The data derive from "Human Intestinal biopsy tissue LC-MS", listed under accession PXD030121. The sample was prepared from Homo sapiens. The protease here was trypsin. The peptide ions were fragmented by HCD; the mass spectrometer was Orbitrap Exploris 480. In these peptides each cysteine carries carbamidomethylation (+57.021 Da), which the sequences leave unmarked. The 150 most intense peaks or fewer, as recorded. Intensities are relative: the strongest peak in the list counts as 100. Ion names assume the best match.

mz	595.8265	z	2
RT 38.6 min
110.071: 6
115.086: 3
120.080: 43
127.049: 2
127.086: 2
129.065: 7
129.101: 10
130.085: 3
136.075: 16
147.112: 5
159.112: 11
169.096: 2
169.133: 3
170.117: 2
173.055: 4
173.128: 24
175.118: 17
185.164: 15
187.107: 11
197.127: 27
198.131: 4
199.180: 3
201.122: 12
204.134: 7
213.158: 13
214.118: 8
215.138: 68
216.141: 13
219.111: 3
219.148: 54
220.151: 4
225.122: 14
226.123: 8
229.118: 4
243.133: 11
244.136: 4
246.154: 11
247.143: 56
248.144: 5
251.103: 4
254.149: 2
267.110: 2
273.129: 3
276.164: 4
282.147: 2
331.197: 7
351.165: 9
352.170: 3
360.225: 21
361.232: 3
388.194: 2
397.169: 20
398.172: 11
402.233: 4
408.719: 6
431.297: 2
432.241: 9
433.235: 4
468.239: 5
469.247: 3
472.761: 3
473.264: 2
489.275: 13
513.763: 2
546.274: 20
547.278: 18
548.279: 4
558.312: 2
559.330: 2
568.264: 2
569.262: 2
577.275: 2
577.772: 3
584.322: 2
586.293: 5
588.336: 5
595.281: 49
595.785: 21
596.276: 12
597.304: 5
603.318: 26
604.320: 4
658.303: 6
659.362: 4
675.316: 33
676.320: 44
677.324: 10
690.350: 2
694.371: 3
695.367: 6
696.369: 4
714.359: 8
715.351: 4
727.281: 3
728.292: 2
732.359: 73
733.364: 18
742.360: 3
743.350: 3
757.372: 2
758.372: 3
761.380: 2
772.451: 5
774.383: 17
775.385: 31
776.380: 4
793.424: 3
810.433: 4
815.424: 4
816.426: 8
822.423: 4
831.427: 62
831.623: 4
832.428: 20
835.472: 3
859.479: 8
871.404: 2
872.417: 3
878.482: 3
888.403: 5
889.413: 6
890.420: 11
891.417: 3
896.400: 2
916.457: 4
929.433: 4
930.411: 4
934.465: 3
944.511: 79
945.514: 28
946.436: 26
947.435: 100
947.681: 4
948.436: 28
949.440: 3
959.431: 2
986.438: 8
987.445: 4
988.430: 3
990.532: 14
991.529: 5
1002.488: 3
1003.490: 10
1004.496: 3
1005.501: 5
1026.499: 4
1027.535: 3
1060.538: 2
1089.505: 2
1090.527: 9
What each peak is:
* 175.118 = y1
* 276.164 = y2
* 489.275 = y5
* 603.318 = y6
* 732.359 = y7
* 831.427 = y8
* 944.511 = y9
* 472.761 = y9++
* 247.143 = b2
* 360.225 = b3
* 588.336 = b5
* 816.426 = b8
* 586.293 = y6-NH3
* 219.148 = a2
* 214.118 = internal GGV
* 120.080 = F immonium
* 220.151 = a2 isotope
* 248.144 = b2 isotope
* 361.232 = b3 isotope
* 473.264 = y9++ isotope
* 604.320 = y6 isotope
* 733.364 = y7 isotope
* 832.428 = y8 isotope
* 945.514 = y9 isotope
Ranked matches:
1. FVLVENGGVTR	very strong, 99%
Formula: C53H87N15O16
Error: -5.9 ppm
From protein: Starch-binding domain-containing protein 1 (STBD1, O95210)
Location: 323-333